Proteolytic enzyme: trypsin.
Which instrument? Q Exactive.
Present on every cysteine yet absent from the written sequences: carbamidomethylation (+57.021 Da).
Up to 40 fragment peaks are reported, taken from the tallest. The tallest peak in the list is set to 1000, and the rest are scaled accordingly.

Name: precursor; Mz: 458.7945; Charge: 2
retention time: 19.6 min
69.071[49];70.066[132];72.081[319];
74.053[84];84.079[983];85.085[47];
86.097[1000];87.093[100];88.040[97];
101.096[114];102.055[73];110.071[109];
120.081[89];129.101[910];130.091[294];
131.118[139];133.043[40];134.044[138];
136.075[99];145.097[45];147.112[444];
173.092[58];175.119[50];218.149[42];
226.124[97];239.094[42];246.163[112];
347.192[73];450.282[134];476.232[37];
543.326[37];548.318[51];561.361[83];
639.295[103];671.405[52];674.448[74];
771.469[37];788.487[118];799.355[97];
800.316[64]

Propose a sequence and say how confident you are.
KNITTLVK, high, 99%

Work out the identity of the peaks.
immonium V = 72.08 | immonium L/I = 86.10 | y1-H2O+ = 129.10 | y1+ = 147.11 | precursor-NH3++ = 450.28 | y5+ = 561.36 | b6+ = 671.41 | y6+ = 674.45 | y7-NH3+ = 771.47 | y7+ = 788.49

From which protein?
Sucrose-phosphate synthase (GSMUA_122840.1, A0A8D7F6S0, Musa acuminata), residues 503 to 510 (other genes whose proteins hold it: 6).

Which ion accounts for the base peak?
m/z 86.097 is due to immonium L/I, that is, the immonium ion of leucine or isoleucine.

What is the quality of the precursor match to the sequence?
m/z calculated: 458.7949. Resulting error: -0.9 ppm.

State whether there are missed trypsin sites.
Cleavage did not occur after K1; the total is 1.